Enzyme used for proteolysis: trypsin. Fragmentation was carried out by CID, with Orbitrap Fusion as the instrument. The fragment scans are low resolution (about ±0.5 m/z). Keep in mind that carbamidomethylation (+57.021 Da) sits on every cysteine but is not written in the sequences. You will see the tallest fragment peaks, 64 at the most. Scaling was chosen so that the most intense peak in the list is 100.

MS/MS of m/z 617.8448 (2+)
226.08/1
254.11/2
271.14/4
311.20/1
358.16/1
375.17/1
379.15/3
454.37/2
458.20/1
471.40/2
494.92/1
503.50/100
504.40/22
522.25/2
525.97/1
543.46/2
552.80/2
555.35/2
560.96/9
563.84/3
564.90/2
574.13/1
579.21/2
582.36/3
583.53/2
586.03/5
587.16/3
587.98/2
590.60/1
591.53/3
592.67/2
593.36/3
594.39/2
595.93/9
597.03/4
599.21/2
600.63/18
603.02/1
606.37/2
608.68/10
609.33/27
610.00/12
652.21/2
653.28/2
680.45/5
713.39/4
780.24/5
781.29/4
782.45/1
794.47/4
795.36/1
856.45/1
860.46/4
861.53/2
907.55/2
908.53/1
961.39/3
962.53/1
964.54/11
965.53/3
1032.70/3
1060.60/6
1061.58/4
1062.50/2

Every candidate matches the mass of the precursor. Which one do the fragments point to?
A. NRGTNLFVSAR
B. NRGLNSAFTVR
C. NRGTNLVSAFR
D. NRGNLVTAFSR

B
For the b and y ions, the match counts are 9 for A, 15 for B, 8 for C and 8 for D.

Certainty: 0.99
Identified fragments: b2-NH3 (254.11); b2 (271.14); b5 (555.35); y10^2+ (560.96); y5 (593.36); precursor-H2O^2+ (608.68); y6 (680.45); b7 (713.39); y7 (794.47); y7 13C (795.36); b8 (860.46); b8 13C (861.53); b9 (961.39); b9 13C (962.53); y9 (964.54); y9 13C (965.53); b10 (1060.60); b10 13C (1061.58)